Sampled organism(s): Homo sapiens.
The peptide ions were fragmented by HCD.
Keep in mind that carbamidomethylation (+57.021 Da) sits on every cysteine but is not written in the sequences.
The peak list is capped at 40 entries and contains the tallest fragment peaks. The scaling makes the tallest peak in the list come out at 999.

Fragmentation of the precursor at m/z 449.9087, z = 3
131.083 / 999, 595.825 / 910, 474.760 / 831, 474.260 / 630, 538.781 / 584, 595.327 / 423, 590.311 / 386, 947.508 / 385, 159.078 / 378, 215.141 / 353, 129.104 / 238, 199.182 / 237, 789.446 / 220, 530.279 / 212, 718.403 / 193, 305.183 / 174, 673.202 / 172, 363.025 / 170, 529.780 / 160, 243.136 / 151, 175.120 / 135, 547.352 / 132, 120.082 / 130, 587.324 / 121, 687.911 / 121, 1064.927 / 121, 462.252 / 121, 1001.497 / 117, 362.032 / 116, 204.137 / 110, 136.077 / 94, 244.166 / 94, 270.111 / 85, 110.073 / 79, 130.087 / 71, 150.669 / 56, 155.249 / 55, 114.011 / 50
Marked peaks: 131.08 [a2] | 474.26 [y8^2+] | 538.78 [y9^2+] | 595.33 [y10^2+] | 590.31 [y4] | 947.51 [y8] | 159.08 [b2] | 215.14 [internal-LE-CO] | 789.45 [y6] | 530.28 [y9-NH3^2+] | 718.40 [y5] | 529.78 [y9-H2O^2+] | 243.14 [internal-LE] | 175.12 [y1] | 462.25 [y3] | 244.17 [a3]
Rank 1: SALESAAKQTWR 99%
Mods: none | Molecular formula: C58H94N18O19 | Theoretical neutral mass: 1346.6943 Da | Mass error: +7.4 ppm | Matched intensity: 56% | Backbone bonds with an ion: 8 of 11 | Source protein: Protein mab-21-like 2 (MAB21L2, Q9Y586) | Protein positions: 333-344 | Neutral mass: 1346.704 Da